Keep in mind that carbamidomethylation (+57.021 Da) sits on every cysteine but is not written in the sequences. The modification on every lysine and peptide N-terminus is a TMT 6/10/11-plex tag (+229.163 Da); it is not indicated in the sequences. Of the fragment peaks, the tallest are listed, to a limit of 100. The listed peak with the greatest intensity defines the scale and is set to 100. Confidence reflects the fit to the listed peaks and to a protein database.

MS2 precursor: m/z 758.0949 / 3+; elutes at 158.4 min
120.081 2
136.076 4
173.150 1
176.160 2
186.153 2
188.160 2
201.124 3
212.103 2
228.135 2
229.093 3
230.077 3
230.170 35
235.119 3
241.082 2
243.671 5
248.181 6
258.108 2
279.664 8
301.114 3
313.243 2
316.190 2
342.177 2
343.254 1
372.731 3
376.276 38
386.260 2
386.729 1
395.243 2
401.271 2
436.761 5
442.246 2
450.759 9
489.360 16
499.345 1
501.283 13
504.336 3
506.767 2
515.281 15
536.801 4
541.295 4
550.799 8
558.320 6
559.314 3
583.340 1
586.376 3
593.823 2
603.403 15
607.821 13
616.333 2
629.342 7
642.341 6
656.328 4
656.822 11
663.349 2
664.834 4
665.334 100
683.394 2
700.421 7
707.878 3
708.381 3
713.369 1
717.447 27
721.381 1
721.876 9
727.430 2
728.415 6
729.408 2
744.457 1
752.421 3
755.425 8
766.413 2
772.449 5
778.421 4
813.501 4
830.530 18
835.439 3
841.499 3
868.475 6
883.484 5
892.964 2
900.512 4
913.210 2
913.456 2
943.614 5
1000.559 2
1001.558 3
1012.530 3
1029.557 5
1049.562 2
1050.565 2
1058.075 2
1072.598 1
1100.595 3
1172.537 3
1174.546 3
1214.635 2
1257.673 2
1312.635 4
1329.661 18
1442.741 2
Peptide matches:
  GRDTLQEANDILNNLK (99%)
Modified residues: only the fixed ones; Monoisotopic mass: 2271.2589 Da; Error: +1.8 ppm; Protein: Laminin subunit gamma-1 (LAMC1, P11047); Organism: Homo sapiens; Measured neutral mass: 2271.263 Da
Matched peaks: 228.14 internal LN, 229.09 internal NN, 230.08 internal ND, 230.17 cleaved tag, 258.11 internal QE, 279.66 b3^2, 301.11 internal AND, 342.18 internal LNN, 376.28 y1, 386.73 b5^2, 442.25 b6-NH3^2, 450.76 b6^2, 489.36 y2, 506.77 b7-NH3^2, 515.28 b7^2, 541.30 b3-NH3, 550.80 b8^2, 558.32 b3, 586.38 y3-NH3, 603.40 y3, 607.82 b9^2, 642.34 b4-NH3, 656.33 b10-H2O^2, 656.82 b10-NH3^2, 665.33 b10^2, 700.42 y4-NH3, 713.37 b11-NH3^2, 717.45 y4, 721.88 b11^2, 744.46 a5, 752.42 prec-NH3^3, 755.43 b5-NH3, 772.45 b5, 778.42 b12^2, 813.50 y5-NH3, 830.53 y5, 835.44 b13^2, 883.48 b6-NH3, 900.51 b6, 943.61 y6, 1001.56 a7, 1012.53 b7-NH3, 1029.56 b7, 1072.60 a8, 1100.60 b8, 1214.64 b9, 1312.64 b10-NH3, 1329.66 b10, 1442.74 b11

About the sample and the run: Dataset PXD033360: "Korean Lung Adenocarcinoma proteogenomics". The material is from Homo sapiens. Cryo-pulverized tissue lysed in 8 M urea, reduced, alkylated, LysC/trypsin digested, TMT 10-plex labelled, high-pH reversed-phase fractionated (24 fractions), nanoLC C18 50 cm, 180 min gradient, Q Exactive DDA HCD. Sample details: material: lung tissue; clinical group: never-smoker lung adenocarcinoma without EGFR or ALK alteration; extract: tryptic peptides, high-pH reversed-phase fraction, global proteome; fraction: 20. The proteins underwent trypsin digestion. Instrument: Q Exactive; fragmentation: HCD.